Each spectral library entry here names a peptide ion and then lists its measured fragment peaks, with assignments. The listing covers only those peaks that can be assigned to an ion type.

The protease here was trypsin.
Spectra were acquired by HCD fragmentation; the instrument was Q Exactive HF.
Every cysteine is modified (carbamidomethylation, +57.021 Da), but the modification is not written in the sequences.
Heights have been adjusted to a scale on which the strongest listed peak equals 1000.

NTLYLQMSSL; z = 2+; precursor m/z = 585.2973
-----
- 86.097 (1000) imm. L/I
- 216.098 (721) b2
- 841.414 (675) y7
- 188.103 (644) a2
- 678.351 (582) y6
- 437.207 (541) y4
- 306.167 (529) y3
- 198.088 (425) b2-H2O
- 548.241 (405) y5-NH3
- 136.076 (393) imm. Y
- 311.172 (292) b3-H2O
- 954.498 (271) y8
- 219.135 (260) y2
- 249.160 (249) LY-CO internal
- 329.182 (230) b3
- 277.155 (203) LY internal
- 565.267 (192) y5
- 405.214 (180) YLQ internal
- 187.144 (166) TL-CO internal
- 101.072 (165) imm. Q
- 242.150 (160) LQ internal
- 87.056 (127) a1
- 84.045 (111) imm. Q-NH3
- 547.254 (110) y5-H2O
- 201.124 (109) y2-H2O
- 312.152 (85) b3-NH3
- 215.140 (82) TL internal
- 301.188 (79) a3
- 288.157 (72) y3-H2O
- 199.073 (58) b2-NH3
- 197.129 (52) TL-H2O internal
- 419.198 (46) y4-H2O
- 373.189 (44) LQM internal
-----
Estimated probability: 99%